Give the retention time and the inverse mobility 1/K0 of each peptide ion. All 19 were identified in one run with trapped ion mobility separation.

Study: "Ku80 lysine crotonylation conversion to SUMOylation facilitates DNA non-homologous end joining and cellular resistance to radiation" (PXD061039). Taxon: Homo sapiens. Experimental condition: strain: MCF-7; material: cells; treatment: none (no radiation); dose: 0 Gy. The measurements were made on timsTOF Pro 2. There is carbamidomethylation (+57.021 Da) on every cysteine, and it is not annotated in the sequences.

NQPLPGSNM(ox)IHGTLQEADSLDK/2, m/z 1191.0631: 60.5 min, 1/K0 1.282
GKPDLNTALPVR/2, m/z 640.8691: 21.7 min, 1/K0 0.954
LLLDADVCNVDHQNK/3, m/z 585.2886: 30.7 min, 1/K0 0.870
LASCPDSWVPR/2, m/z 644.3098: 32.5 min, 1/K0 0.961
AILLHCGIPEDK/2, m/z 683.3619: 23.7 min, 1/K0 1.021
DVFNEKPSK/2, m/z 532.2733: 7.1 min, 1/K0 0.864
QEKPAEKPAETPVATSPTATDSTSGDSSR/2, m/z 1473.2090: 8.4 min, 1/K0 1.293
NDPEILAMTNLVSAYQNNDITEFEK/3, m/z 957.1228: 81.0 min, 1/K0 1.029
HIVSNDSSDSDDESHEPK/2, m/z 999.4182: 4.3 min, 1/K0 1.133
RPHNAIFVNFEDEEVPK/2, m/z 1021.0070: 34.8 min, 1/K0 1.188
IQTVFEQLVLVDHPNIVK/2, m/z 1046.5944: 68.4 min, 1/K0 1.297
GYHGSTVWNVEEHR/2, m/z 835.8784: 10.9 min, 1/K0 1.119
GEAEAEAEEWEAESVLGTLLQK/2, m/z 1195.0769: 82.2 min, 1/K0 1.285
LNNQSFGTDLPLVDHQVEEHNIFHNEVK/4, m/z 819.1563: 52.0 min, 1/K0 1.043
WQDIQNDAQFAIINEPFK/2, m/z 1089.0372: 69.3 min, 1/K0 1.248
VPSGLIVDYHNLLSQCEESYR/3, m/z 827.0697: 60.7 min, 1/K0 0.974
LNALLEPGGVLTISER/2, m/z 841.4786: 63.5 min, 1/K0 1.088
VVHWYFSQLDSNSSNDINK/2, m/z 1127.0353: 44.1 min, 1/K0 1.254
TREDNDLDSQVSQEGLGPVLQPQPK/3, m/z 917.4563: 41.4 min, 1/K0 0.986